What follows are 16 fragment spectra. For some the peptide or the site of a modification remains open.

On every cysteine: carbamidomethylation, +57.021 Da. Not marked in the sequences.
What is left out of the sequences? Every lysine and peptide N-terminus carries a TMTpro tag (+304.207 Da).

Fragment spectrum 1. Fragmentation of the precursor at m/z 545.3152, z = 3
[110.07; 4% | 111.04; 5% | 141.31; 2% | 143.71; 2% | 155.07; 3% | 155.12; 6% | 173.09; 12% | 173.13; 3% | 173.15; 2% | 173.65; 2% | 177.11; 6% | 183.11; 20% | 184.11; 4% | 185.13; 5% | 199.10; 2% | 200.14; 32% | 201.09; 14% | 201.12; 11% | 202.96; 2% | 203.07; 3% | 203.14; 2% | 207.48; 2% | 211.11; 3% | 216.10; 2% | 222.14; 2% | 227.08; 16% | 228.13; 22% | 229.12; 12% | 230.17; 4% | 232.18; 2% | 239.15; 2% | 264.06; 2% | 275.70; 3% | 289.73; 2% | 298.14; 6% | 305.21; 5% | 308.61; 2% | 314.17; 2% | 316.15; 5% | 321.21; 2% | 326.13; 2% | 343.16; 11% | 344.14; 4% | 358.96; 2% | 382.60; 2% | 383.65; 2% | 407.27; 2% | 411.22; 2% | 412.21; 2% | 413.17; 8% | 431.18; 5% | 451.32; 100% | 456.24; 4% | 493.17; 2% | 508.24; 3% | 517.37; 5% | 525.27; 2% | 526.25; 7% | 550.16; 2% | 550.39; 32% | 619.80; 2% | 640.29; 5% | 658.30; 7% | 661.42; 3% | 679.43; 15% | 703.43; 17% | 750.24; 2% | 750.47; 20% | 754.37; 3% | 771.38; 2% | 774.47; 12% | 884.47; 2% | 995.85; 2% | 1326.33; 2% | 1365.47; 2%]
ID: unknown

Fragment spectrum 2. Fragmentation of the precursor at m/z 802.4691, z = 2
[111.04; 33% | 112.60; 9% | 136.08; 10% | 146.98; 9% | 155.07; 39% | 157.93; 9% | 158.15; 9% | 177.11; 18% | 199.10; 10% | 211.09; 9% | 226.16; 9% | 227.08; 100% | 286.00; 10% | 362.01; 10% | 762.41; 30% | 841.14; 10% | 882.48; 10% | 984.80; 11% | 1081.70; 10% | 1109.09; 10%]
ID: no reliable match

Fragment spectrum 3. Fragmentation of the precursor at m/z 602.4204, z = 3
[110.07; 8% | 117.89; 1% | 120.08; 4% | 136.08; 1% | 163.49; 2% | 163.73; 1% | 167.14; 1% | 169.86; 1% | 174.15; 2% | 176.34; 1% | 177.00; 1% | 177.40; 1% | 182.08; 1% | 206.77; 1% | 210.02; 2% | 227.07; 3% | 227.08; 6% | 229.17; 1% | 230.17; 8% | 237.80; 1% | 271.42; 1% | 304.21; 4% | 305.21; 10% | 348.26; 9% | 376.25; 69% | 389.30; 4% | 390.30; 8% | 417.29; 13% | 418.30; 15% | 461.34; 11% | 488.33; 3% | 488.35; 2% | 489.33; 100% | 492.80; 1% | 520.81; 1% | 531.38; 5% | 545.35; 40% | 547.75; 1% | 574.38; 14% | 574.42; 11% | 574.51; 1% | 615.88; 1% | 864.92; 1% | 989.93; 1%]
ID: no peptide assigned

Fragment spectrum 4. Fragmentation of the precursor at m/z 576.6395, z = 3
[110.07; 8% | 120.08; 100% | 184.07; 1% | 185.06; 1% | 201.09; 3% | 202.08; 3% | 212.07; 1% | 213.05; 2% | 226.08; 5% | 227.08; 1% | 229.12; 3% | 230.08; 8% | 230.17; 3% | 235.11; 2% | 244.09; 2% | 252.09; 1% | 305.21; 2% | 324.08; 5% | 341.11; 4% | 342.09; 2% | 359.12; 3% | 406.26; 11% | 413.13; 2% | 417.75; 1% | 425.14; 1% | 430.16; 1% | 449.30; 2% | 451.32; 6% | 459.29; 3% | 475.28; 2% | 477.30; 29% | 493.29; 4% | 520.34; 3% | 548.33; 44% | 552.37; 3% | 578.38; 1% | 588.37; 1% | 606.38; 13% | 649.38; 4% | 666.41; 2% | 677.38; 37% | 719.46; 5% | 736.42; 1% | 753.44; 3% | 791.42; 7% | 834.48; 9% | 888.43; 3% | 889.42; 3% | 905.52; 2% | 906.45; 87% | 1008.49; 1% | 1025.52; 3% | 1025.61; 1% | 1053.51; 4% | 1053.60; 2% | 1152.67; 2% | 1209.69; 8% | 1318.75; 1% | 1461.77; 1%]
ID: unidentified

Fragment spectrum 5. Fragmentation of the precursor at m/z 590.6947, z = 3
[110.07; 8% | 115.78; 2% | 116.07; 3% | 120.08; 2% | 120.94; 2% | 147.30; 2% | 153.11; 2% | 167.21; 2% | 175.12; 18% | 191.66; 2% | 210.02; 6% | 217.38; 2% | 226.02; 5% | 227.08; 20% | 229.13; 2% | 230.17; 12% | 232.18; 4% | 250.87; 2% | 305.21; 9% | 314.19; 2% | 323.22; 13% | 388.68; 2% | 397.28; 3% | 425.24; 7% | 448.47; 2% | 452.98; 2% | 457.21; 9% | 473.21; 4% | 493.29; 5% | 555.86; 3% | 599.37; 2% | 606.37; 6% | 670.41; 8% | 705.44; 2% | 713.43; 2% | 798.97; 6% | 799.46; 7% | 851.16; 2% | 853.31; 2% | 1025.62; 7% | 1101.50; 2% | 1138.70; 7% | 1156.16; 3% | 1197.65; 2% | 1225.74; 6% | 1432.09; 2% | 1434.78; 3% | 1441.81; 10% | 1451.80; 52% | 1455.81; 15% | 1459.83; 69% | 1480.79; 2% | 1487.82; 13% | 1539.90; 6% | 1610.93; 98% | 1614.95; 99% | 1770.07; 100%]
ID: no reliable match

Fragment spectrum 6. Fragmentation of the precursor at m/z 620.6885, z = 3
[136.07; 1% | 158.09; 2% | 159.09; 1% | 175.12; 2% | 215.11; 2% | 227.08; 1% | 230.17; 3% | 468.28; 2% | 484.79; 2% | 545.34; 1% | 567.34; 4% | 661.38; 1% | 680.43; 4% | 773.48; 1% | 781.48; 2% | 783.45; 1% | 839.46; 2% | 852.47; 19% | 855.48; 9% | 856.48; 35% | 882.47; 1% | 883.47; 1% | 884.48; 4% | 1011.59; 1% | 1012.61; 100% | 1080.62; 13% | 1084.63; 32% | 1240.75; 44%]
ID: unassigned

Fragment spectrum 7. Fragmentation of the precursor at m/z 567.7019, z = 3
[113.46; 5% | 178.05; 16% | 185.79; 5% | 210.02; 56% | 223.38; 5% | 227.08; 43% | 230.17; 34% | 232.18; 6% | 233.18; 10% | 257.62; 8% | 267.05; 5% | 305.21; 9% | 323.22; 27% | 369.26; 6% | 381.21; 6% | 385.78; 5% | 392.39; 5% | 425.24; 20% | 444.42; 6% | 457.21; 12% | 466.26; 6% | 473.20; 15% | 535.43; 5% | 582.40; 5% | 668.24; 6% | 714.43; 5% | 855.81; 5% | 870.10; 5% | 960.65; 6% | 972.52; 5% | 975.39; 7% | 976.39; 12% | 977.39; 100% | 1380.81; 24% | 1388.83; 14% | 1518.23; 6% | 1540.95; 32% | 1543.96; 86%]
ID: unknown

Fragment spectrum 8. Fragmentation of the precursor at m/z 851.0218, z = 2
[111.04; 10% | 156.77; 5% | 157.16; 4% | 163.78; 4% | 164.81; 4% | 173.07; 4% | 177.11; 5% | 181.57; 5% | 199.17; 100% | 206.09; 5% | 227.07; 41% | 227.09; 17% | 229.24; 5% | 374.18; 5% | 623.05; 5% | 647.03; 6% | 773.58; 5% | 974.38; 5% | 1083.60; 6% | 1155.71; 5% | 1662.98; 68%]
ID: no reliable match

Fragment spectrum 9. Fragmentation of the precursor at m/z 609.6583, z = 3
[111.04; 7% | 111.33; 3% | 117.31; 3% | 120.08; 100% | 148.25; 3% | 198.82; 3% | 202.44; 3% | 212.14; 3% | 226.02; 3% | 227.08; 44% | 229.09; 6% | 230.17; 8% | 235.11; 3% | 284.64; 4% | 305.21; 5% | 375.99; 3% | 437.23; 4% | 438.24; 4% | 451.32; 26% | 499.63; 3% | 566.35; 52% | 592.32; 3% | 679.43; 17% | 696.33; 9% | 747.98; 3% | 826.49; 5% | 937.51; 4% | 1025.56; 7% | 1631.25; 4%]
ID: no reliable match

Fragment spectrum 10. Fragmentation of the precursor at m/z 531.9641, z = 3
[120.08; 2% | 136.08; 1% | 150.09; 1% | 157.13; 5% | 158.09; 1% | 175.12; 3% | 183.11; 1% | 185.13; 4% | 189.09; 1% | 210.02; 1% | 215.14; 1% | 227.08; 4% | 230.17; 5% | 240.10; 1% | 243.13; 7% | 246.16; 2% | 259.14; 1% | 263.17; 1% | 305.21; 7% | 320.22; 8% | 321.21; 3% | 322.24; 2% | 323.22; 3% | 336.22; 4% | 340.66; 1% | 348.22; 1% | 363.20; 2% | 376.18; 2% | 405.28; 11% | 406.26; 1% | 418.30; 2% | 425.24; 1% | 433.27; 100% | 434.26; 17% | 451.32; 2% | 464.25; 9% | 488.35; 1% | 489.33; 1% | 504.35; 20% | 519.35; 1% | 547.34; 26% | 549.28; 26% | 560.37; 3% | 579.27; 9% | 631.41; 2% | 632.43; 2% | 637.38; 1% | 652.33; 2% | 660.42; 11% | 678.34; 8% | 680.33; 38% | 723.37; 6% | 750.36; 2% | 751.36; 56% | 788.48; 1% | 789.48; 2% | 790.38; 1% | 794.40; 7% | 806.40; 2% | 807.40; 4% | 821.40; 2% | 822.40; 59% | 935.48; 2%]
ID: ELLQQM(+15.99)ERAR, likely, 70%
Assigned peaks: y1 = 175.12, y2 = 246.16, y5 = 678.34, y6 = 806.40, b1 = 434.26, b2 = 547.34, b3 = 660.42, b4 = 788.48, y1-NH3 = 158.09, a1 = 406.26, a2 = 519.35, a3 = 632.43, intact tag = 305.21

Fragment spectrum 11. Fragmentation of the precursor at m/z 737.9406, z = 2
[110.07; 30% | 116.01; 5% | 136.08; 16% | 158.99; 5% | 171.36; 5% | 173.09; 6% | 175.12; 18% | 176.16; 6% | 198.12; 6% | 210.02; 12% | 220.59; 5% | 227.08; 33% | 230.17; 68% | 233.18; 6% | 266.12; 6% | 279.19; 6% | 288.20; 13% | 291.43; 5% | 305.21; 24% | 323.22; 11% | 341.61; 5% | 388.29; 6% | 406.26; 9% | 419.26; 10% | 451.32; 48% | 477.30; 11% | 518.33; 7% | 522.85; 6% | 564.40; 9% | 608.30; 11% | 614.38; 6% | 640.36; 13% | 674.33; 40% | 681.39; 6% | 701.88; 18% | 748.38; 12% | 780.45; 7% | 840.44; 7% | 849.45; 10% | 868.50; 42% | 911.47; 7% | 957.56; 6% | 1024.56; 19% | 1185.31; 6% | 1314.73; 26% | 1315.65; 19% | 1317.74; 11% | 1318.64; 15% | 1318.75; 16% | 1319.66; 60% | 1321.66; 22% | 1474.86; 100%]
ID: NVYTEIK, possible, 60%
Assigned peaks: y1 = 451.32, y2 = 564.40, y5 = 957.56, b1 = 419.26, b2 = 518.33, b3 = 681.39, b5 = 911.47, b6 = 1024.56, imm. Y = 136.08, intact tag = 305.21

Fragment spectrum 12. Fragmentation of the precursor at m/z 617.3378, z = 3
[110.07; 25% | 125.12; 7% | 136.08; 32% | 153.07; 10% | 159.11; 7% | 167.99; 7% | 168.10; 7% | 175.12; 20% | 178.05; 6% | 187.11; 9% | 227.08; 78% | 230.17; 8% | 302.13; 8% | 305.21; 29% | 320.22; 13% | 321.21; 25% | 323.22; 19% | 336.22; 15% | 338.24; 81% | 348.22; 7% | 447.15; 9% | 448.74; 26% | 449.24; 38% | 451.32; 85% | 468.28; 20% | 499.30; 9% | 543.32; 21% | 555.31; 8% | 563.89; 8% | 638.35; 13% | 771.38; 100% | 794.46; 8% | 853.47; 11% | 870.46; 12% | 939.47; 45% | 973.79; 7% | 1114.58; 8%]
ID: YSTDVSVDEVK, probable, 90%
Modified residues: only the fixed ones
Mass error: -2.7 ppm
Assigned peaks: y1 = 451.32, y4 = 794.46, b1 = 468.28, b2 = 555.31, b4 = 771.38, b5 = 870.46, b3-H2O = 638.35, b6-H2O = 939.47, internal DVS = 302.13, imm. Y = 136.08, intact tag = 305.21

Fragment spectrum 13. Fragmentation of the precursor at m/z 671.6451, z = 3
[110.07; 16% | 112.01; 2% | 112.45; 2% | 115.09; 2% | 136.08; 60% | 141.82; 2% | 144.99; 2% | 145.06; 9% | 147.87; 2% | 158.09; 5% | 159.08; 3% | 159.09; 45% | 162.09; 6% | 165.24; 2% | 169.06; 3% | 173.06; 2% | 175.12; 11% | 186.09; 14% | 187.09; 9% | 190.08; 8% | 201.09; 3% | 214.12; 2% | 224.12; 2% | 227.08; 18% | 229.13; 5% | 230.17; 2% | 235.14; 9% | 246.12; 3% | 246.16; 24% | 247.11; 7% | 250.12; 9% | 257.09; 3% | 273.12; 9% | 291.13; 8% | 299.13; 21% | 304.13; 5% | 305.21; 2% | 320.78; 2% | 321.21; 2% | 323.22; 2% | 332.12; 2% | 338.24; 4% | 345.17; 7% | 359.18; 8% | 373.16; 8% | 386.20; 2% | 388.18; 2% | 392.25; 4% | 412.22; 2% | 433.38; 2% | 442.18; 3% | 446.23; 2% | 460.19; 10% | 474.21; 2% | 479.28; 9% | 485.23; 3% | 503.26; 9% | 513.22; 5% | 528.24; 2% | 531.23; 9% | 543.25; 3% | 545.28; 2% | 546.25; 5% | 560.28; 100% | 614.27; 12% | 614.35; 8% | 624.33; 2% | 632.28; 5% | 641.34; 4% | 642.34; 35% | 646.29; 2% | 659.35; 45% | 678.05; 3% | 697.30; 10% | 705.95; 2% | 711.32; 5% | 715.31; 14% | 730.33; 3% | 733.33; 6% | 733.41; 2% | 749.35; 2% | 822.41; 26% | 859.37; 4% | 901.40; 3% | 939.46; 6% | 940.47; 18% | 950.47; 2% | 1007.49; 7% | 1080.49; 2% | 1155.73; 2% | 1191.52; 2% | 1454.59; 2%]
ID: none found

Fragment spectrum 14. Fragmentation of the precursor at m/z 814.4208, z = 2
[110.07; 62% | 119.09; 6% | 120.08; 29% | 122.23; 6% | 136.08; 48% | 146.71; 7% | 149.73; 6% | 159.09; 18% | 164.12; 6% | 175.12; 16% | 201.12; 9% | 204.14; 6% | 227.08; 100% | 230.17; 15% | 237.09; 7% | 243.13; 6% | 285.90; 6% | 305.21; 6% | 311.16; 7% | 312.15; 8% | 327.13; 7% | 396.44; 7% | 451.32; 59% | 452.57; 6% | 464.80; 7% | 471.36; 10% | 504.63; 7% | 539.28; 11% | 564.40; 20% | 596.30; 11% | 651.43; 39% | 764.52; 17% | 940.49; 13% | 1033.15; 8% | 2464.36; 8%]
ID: none found

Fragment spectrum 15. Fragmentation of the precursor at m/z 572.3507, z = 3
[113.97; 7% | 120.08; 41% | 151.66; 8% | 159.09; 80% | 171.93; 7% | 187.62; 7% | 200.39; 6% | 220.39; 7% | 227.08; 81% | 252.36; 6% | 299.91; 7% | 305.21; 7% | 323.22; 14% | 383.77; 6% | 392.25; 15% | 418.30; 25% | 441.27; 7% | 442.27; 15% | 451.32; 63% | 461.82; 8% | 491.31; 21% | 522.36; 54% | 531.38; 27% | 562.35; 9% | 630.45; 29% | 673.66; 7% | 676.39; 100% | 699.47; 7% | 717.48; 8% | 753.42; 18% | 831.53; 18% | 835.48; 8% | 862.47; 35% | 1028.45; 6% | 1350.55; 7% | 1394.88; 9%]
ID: LIVSNFSQAK, probable, 95%
Modified residues: only the fixed ones
Mass error: +1.6 ppm
Assigned peaks: y1 = 451.32, y2 = 522.36, b1 = 418.30, b2 = 531.38, b3 = 630.45, b4 = 717.48, b5 = 831.53, b4-H2O = 699.47, imm. F = 120.08, intact tag = 305.21

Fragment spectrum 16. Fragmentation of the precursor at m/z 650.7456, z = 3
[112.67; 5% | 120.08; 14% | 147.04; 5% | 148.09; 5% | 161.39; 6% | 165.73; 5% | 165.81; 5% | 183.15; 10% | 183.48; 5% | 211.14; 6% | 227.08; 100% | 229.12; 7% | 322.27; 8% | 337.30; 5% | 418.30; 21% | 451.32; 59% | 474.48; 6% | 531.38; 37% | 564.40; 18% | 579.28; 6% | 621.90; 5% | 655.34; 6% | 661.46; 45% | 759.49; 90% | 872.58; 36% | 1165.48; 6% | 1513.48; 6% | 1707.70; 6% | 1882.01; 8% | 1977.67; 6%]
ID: no reliable match

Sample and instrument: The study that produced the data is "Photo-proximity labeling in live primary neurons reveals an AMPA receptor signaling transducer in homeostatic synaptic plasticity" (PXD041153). Sample: Rattus norvegicus. Photo-proximity labeling with antibody-conjugated flavin photocatalysts was used in live primary rat neurons to biotinylate and recover proteins near the GluA1 subunit of AMPA receptors. Enriched proteins were quantified by TMT multiplexed proteomics to find interactors, leading to a calcium sensor involved in homeostatic plasticity. Digestion: trypsin. Instrument of acquisition: Orbitrap Exploris 480. Fragment peaks have been charge-reduced to 1+ wherever their charge could be determined.